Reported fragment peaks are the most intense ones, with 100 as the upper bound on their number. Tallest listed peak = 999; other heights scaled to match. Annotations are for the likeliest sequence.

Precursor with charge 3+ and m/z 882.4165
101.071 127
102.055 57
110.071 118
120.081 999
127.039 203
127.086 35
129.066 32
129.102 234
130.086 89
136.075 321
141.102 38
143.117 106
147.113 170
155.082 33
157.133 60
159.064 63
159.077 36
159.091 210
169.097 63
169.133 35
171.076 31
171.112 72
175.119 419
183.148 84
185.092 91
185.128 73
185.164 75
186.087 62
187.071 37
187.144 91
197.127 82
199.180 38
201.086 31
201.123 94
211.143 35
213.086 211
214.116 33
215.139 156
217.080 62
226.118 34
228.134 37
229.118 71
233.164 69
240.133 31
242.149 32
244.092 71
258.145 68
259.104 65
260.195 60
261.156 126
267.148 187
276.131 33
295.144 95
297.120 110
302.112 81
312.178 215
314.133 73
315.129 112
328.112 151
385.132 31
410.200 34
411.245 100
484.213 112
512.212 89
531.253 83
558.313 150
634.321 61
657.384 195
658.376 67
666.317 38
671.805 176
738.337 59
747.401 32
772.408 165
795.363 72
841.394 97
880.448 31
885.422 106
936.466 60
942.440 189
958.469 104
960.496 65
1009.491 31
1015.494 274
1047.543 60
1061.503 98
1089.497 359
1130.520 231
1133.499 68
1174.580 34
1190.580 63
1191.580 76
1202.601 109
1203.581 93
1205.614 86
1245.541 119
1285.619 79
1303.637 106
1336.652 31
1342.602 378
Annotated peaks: no assignments
Peptide: unassigned
Observed mass: 2644.228 Da

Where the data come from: Organism of origin: Prorocentrum donghaiense. Experimental condition: material: cells (field phytoplankton); setting: coastal sea, dinoflagellate bloom area; extract: tryptic peptides, high-pH reversed-phase fraction. The proteins were cleaved with trypsin. The instrument in this experiment was Q Exactive HF; ions were fragmented by HCD.